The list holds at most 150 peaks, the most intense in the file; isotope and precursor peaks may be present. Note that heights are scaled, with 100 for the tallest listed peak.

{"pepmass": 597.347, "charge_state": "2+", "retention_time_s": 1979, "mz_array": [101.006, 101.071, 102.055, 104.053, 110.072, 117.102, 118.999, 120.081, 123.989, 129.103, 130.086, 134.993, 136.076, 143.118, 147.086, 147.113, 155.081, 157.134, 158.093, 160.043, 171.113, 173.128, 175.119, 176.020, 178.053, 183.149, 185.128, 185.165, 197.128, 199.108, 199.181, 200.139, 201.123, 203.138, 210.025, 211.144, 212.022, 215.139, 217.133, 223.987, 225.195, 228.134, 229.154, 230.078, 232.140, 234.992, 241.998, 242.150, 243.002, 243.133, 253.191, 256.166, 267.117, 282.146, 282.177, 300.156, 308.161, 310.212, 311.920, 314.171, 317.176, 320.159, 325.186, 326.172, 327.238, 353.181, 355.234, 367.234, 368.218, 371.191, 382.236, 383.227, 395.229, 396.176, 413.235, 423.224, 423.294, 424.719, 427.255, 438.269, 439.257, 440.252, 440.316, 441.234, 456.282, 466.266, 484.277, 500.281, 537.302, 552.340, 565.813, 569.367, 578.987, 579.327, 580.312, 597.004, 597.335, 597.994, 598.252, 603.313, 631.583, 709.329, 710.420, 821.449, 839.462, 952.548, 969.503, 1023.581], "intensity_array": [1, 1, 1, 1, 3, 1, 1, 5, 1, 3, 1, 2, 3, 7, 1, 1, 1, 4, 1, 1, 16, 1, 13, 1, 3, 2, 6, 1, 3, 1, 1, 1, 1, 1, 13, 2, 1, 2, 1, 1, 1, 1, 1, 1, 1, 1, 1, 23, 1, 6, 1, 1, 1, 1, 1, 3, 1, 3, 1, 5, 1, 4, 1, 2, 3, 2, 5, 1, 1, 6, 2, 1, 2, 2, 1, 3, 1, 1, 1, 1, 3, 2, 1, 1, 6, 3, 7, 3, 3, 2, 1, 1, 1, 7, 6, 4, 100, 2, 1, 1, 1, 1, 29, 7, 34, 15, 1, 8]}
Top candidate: GLALEIPPLDR
P(correct): 0.99
Modifications: none; Elemental formula: C54H92N14O16; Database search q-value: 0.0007
Peak labels:
y1 175.119
y4 500.281
y6 710.420
y7 839.462
y8 952.548
y9 1023.581
b2 171.113
b3 242.150
b4 355.234
b5 484.277
y1-NH3 158.093
y5-H2O 579.327
y5-NH3 580.312
y7-H2O 821.449
b5-H2O 466.266
a2 143.118
a4 327.238
a5 456.282
int LA-CO 157.134
int IP-CO 183.149
int LA 185.128
int IP 211.144
int LE-CO 215.139
int LE 243.133
int ALE 314.171
int PLD 326.172
int PPLD 423.224
int LALE 427.255
Imm-E 102.055

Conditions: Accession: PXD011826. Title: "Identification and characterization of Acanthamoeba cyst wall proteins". Species sampled: Acanthamoeba castellanii str. Neff. Sample conditions: strain: Neff; material: purified mature cyst walls. Protease used: trypsin.